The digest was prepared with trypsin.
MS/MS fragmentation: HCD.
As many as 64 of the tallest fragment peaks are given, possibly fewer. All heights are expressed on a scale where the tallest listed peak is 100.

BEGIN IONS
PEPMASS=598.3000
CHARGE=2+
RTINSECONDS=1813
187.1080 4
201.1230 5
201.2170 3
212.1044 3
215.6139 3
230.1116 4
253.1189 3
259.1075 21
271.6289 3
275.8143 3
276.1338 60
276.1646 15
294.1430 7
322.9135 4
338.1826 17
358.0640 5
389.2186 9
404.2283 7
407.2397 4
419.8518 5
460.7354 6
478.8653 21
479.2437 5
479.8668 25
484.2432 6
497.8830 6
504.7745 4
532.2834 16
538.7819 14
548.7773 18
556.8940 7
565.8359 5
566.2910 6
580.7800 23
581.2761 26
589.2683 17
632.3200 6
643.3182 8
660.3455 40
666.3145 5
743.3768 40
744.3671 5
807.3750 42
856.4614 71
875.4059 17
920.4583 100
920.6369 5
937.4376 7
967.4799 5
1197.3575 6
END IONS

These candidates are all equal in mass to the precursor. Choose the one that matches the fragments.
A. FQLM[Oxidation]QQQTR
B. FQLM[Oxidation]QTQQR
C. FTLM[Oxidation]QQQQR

Best fit: A
The number of matched b and y ions is 9 for A, 7 for B and 0 for C.

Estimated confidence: 0.99
Ion assignments: 212.1044 int. QT-H2O; 230.1116 int. QT; 259.1075 b2-NH3; 276.1338 b2; 276.1646 y2; 389.2186 b3; 404.2283 y3; 460.7354 y7(2+); 532.2834 y4; 643.3182 y5-NH3; 660.3455 y5; 743.3768 y6-CH4SO; 807.3750 y6; 856.4614 y7-CH4SO; 920.4583 y7